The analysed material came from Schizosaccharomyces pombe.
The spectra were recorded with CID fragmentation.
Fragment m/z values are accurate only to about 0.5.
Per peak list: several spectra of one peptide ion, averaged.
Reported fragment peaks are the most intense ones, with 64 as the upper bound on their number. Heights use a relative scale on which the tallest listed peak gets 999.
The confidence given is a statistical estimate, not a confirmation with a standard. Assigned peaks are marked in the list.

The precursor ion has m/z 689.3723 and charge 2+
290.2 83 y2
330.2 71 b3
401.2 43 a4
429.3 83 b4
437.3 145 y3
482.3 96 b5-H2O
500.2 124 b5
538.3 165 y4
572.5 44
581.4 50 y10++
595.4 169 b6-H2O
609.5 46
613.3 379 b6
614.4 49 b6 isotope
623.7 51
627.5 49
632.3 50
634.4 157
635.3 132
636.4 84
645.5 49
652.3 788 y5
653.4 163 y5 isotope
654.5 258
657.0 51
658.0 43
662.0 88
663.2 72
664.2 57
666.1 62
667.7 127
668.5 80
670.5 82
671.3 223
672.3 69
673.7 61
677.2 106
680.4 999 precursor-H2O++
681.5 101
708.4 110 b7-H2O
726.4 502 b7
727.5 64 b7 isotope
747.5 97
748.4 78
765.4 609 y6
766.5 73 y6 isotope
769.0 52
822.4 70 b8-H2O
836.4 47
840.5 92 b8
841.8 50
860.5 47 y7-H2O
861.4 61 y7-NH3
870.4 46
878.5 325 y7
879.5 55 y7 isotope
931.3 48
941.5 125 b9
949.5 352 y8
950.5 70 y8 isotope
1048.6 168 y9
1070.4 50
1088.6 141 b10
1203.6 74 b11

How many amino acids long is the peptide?
Number of residues: 12.

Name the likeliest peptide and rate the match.
SEIVALINTFDR
Certainty: confident, 99%
Also possible: none found